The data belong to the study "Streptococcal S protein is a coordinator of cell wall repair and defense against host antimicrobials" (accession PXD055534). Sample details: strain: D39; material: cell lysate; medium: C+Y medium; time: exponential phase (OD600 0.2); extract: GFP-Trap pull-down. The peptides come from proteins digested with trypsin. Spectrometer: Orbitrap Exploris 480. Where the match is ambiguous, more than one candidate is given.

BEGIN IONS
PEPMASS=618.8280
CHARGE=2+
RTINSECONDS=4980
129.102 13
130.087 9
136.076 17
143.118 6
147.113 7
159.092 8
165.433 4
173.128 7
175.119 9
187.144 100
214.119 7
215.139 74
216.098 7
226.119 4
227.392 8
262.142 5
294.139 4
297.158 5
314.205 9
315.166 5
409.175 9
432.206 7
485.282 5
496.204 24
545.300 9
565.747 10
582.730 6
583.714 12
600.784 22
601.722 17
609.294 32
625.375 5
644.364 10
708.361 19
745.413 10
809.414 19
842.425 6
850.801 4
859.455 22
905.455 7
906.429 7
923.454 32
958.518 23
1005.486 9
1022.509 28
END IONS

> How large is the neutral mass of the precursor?
1235.641 Da = 2 × (m/z − 1.00728).

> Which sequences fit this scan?
TLVNTVLSM(ox)DK
Chance of being right: 99%

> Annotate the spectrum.
mz,ion
147.113,y1+
262.142,y2+
409.175,y3+
496.204,y4+
609.294,y5+
708.361,y6+
809.414,y7+
923.454,y8+
1022.509,y9+
215.139,b2+
314.205,b3+
129.102,y1-H2O+
130.087,y1-NH3+
432.206,y4-CH4SO+
644.364,y6-CH4SO+
745.413,y7-CH4SO+
859.455,y8-CH4SO+
905.455,y8-H2O+
906.429,y8-NH3+
958.518,y9-CH4SO+
1005.486,y9-NH3+
187.144,a2+
214.119,internal VN
216.098,internal NT
297.158,internal VNT-H2O
315.166,internal VNT

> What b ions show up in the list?
b2 and b3.

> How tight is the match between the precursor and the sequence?
The error is -1.4 ppm relative to the theoretical m/z of 618.8288.

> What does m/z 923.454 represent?
mz=923.454; ion=y8+; description=the last 8 residues (NTVLSMDK), charge 1+